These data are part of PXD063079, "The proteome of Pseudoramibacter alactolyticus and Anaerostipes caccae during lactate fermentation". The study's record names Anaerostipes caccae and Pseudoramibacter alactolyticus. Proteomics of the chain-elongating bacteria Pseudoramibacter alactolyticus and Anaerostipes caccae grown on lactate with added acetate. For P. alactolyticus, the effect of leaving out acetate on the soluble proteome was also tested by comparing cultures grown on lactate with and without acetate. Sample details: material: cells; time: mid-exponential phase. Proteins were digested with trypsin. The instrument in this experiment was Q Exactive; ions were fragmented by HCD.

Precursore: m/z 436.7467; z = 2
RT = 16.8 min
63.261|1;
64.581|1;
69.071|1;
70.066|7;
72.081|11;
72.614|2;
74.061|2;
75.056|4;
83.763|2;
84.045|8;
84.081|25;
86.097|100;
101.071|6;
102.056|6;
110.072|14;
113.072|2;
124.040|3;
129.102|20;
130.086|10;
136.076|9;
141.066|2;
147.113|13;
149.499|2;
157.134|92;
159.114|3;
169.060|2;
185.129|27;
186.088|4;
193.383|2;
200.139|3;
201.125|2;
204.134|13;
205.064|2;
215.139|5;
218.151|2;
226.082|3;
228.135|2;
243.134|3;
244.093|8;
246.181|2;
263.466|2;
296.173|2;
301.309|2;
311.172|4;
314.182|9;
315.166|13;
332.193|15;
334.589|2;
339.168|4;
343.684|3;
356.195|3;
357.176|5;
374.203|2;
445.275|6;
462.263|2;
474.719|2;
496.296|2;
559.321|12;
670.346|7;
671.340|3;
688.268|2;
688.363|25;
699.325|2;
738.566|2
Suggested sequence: ALENIQGK
P(correct): 0.99
Modifications: none
Molecular formula: C37H65N11O13
Theoretical neutral mass: 871.4763 Da
Bonds covered: 6 of 7
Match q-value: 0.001
Residues the ladder does not order: A1-L2
Fragment annotation: immonium E-H2O 84.045, immonium K-NH3 84.081, immonium L/I 86.097, immonium Q 101.071, immonium E 102.056, y1-H2O 129.102, y1-NH3 130.086, y1 147.113, a2 157.134, b2 185.129, internal QG 186.088, internal NI-CO 200.139, y2 204.134, internal LE-CO 215.139, internal EN-H2O 226.082, internal NI 228.135, internal LE 243.134, internal EN 244.093, y3-H2O 314.182, y3-NH3 315.166, y3 332.193, internal LEN-H2O 339.168, internal NIQ 356.195, internal LEN 357.176, y4 445.275, y5 559.321, y6-H2O 670.346, y6-NH3 671.340, y6 688.363